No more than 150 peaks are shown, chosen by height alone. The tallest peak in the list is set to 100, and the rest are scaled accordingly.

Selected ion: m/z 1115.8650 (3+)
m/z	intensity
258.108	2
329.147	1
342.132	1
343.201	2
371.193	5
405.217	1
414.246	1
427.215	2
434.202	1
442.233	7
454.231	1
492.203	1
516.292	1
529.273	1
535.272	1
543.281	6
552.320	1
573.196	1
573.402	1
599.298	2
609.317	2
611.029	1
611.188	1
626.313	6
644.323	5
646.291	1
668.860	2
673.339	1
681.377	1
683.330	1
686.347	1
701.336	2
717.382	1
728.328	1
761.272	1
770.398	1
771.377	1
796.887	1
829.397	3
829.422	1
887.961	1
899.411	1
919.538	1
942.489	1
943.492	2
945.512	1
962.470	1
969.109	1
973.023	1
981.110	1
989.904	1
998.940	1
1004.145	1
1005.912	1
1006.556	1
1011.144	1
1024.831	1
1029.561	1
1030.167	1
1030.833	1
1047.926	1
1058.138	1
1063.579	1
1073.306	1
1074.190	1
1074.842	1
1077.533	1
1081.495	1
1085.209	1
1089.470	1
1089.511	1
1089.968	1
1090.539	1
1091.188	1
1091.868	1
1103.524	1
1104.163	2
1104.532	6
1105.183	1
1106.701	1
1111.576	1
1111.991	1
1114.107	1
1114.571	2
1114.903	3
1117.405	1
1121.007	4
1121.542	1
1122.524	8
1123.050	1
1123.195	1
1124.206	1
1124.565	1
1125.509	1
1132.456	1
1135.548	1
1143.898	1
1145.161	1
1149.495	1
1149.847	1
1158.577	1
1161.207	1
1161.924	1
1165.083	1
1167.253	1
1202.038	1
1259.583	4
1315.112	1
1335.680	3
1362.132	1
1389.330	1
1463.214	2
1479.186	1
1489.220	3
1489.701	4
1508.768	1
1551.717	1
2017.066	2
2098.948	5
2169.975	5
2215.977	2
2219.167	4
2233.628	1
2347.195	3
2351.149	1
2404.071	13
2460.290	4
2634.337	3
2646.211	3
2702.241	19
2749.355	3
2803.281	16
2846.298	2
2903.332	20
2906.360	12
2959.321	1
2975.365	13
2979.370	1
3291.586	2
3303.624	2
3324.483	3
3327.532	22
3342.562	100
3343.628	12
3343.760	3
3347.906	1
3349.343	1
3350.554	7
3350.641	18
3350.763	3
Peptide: GAEIATTGQLYAAWDGGLDHC(pam)SPGWLADGSVR (confidence 0.90)
Modified residues: propionamide on C21 | Chemical formula: C146H217N41O48S | Precursor error: +6.3 ppm | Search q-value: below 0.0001 | Source protein: Brevican core protein (BCAN, Q96GW7) | Position in protein: 281-312 | Taxon: Homo sapiens | Observed mass: 3344.573 Da
Assignments: {"717.382": "y7", "529.273": "y10++", "899.411": "y17++", "2098.948": "y19", "2169.975": "y20", "1121.007": "y21++", "2404.071": "y22", "2702.241": "y25", "2803.281": "y26", "2975.365": "y28", "258.108": "b3", "371.193": "b4", "442.233": "b5", "543.281": "b6", "644.323": "b7", "829.397": "b9", "942.489": "b10", "1479.186": "y28-H2O++", "626.313": "b7-H2O", "683.330": "b8-H2O", "1158.577": "b12-H2O"}

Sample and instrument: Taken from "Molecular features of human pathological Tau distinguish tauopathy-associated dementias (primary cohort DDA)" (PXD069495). Origin (species): Homo sapiens. Protease for the digest: trypsin. The mass spectrometer used for acquisition was timsTOF Pro.